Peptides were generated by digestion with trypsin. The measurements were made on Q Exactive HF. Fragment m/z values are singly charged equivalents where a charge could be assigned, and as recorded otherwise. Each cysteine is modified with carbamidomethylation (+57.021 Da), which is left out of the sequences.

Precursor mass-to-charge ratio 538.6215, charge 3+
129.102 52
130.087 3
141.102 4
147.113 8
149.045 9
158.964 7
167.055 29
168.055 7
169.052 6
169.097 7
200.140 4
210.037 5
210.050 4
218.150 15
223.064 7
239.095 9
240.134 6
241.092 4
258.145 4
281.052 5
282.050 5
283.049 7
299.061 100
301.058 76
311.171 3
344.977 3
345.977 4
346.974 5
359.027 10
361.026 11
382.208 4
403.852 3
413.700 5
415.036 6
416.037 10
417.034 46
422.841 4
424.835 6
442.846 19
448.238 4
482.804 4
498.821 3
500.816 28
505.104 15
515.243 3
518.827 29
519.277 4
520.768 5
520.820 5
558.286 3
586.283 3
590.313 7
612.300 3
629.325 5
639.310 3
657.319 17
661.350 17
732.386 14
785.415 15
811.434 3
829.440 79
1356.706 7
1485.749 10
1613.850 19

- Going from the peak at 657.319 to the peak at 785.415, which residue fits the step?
  The match is lysine (K): gap 128.096, residue mass 128.095.

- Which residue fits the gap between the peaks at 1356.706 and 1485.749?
  The match is glutamate (E): gap 129.043, residue mass 129.043.

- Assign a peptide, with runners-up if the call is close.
  KEEGAAAKPAAAATEAK (confidence 0.99)

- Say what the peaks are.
  m/z 829.440: y9
m/z 129.102: y1-H2O
m/z 1613.850: prec
m/z 657.319: b7
m/z 661.350: y7
m/z 785.415: b8
m/z 218.150: y2
m/z 732.386: y8
m/z 1485.749: y16
m/z 147.113: y1
m/z 1356.706: y15
m/z 590.313: y6
m/z 240.134: b2-H2O
m/z 629.325: a7
m/z 200.140: y2-H2O
m/z 382.208: PAAAA internal
m/z 258.145: b2
m/z 519.277: y5
m/z 448.238: y4
m/z 515.243: b5
m/z 558.286: a6
m/z 811.434: y9-H2O
m/z 130.087: y1-NH3
m/z 311.171: PAAA internal
m/z 586.283: b6
m/z 639.310: b7-H2O

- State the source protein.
  Peptidyl-prolyl cis-trans isomerase (NVIE_012080, A0A060HPH9), residues 225 to 241.

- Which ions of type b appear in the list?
  b2, b5, b6, b7 and b8.

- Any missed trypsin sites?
  Uncut after K1; total 1.